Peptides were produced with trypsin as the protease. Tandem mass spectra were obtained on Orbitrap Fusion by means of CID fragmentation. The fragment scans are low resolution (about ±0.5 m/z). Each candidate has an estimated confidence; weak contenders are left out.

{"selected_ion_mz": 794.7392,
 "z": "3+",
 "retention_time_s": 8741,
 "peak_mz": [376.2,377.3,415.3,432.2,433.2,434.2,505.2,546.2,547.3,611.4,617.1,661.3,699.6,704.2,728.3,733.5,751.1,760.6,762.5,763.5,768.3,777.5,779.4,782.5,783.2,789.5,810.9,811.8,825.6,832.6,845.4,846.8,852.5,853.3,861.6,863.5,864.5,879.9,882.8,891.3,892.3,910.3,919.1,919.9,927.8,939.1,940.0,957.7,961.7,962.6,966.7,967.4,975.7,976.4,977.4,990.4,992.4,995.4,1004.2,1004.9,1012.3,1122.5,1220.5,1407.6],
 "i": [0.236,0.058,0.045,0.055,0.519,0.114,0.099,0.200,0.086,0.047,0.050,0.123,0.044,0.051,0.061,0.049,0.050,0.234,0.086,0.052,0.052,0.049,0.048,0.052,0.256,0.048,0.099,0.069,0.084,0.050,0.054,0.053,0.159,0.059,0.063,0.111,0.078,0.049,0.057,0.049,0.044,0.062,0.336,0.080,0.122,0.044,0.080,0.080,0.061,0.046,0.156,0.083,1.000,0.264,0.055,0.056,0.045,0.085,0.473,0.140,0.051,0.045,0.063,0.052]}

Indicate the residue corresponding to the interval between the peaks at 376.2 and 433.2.
Delta = 57.0; match: glycine (G) (residue mass 57.0).

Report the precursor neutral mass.
A neutral mass of 2381.196 Da follows from (m/z − 1.00728) × 3.

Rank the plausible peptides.
HTDVQFYTEVGEITTDLGK(+229.16) [very high, 99%]

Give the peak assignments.
  376.2 y1
  377.3 y1 isotope
  415.3 y2-H2O
  432.2 y6++
  433.2 y2
  434.2 y2 isotope
  546.2 y3
  547.3 y3 isotope
  661.3 y4
  728.3 b6
  760.6 b13++
  762.5 y5
  763.5 y5 isotope
  810.9 b14++
  845.4 y6-H2O
  852.5 b15-H2O++
  861.6 b15++
  863.5 y6
  864.5 y6 isotope
  891.3 b7
  919.1 b16++
  966.7 b17-H2O++ or b17-NH3++
  975.7 b17++
  976.4 y7
  977.4 y7 isotope
  992.4 b8
  995.4 b18-NH3++ or b18-H2O++
  1004.2 b18++
  1220.5 b10

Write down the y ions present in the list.
y1, y2, y3, y4, y5, y6 and y7.

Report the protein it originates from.
FACT complex subunit SPT16 (SUPT16H, Q9Y5B9), residues 735 to 753.

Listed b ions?
b6, b7, b8, b10, b13, b14, b15, b16, b17 and b18.